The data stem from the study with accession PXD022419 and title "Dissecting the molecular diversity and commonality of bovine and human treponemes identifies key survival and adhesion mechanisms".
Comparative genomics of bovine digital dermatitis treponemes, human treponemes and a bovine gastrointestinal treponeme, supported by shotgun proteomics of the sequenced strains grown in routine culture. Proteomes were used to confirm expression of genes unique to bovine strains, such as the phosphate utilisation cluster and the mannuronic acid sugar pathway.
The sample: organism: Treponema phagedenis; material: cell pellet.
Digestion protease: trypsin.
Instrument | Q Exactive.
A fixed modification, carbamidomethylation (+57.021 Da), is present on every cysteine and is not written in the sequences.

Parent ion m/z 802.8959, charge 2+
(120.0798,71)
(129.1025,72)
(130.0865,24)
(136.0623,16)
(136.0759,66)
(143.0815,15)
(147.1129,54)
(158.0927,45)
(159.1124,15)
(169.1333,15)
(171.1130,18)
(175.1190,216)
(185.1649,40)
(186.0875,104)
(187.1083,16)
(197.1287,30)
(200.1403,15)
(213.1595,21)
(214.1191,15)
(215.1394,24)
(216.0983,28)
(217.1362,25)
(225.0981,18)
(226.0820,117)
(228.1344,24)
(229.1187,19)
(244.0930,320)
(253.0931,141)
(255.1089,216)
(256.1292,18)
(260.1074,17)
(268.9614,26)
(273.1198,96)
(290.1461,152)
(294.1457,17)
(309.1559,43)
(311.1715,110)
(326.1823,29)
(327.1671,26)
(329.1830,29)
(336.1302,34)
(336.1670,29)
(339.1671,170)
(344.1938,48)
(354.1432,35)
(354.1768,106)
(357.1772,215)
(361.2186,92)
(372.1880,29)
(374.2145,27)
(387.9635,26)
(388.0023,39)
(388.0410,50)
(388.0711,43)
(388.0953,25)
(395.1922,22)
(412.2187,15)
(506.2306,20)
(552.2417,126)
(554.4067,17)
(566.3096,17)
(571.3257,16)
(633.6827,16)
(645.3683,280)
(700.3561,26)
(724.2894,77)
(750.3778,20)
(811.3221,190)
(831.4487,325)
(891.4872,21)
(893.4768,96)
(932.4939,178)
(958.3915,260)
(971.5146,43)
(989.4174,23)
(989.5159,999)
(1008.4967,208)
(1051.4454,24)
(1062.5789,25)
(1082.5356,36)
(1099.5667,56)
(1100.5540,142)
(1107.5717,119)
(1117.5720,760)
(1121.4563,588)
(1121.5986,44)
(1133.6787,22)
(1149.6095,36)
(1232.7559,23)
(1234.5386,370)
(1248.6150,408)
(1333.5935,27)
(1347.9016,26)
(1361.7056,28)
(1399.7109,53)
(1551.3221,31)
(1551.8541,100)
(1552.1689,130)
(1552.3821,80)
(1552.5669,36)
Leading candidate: ENLMQGTWGNISVR
Conf.: 99%
PTMs: none
Elemental formula: C68H109N21O22S
Matched intensity: 49%
Bond coverage: 9 of 13
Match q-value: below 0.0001
Precursor neutral mass: 1603.777 Da
Residues the ladder does not order: E1-N2, G9-I11, S12-V13
Ions assigned: 158.09 is y1-NH3, 159.11 is internal-SV-CO, 175.12 is y1, 187.11 is internal-SV, 200.14 is internal-NL-CO, 216.10 is a2, 226.08 is b2-H2O, 228.13 is internal-NL, 244.09 is b2, 260.11 is internal-MQ, 329.18 is a3, 339.17 is b3-H2O, 344.19 is y3-NH3, 357.18 is b3, 361.22 is y3, 571.33 is y5-NH3, 645.37 is y6, 831.45 is y7, 932.49 is y8, 971.51 is y9-H2O, 989.52 is y9, 1099.57 is y10-H2O, 1100.55 is y10-NH3, 1117.57 is y10, 1248.62 is y11, 1361.71 is y12
Likely interfering peptide: ANSVIYFSGDFDDR [z=2] - 186.09 is b2, 273.12 is b3, 290.15 is y2, 372.19 is b4, 552.24 is y4, 724.29 is y6, 811.32 is y7, 958.39 is y8, 1121.46 is y9, 1234.54 is y10